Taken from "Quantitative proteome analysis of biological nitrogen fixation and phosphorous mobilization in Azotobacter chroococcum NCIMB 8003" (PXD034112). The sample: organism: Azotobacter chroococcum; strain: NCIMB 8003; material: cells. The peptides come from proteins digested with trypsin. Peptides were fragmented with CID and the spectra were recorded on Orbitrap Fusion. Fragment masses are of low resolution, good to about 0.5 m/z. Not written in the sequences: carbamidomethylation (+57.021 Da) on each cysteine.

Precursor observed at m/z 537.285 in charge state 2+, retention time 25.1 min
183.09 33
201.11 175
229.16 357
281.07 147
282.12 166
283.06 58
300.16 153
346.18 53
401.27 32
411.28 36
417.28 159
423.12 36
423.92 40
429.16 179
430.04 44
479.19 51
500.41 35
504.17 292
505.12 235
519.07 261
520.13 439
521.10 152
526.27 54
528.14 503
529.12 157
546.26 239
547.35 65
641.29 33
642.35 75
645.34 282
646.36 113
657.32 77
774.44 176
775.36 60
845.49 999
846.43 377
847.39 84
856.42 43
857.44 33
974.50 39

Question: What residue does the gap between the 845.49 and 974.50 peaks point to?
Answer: The residue mass of glutamate (E) is 129.04, which matches the gap of 129.01.

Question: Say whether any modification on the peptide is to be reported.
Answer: Nope.

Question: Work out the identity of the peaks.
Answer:
y8	845.49
precursor-H2O 2+	528.14
y8 M+1	846.43
b2	229.16
y6	645.34
y5	546.26
b4	429.16
y7	774.44
a2 or y2-NH3	201.11
b3-H2O	282.12
y4	417.28
b3	300.16
y6 M+1	646.36
b6	657.32
y5 M+1	547.35
y7 M+1	775.36
y3	346.18
b4 M+1	430.04
b8	856.42
y9	974.50
b4-H2O	411.28
a4	401.27

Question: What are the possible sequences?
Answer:
* VEAEVEAQAK | 99%